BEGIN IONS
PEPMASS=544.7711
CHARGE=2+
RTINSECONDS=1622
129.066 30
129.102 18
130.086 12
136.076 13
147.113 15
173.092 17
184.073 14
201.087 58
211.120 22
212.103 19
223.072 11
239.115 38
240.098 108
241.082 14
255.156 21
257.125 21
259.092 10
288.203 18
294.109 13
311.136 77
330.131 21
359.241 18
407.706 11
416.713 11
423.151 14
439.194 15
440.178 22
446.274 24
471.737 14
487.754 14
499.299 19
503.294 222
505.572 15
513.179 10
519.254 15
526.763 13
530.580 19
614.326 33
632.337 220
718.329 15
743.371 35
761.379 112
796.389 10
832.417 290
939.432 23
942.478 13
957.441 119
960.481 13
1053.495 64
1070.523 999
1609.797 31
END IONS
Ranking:
1. QQAEEGSARL	0.99
Chemical formula: C43H73N15O18; Precursor mass error: +1.7 ppm; Matched intensity: 52%; Bonds covered: 9 of 9; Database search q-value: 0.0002; Protein match: Protein LYRIC (MTDH, Q86UE4); Position in protein: 12-21
Peak identities:
ion	m/z
y(8)	832.417
y(5)	503.294
y(6)	632.337
b(9)	957.441
y(7)	761.379
b(2)-NH3	240.098
b(3)-NH3	311.136
AE internal	201.087
b(2)-H2O	239.115
y(7)-H2O	743.371
y(6)-H2O	614.326
y(4)	446.274
b(9)-H2O	939.432
b(4)-NH3	440.178
b(2)	257.125
AEE internal	330.131
y(3)	359.241
y(2)	288.203
AE-CO internal	173.092
b(4)-H2O	439.194
EE-H2O internal	241.082
y(9)-H2O 2+	471.737
y(9)	960.481
y(8)-H2O 2+	407.706
y(8) 2+	416.713
EE internal	259.092

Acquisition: Taxonomy: Homo sapiens. The peptides were analyzed without enzymatic digestion. The instrument used was Orbitrap Ascend.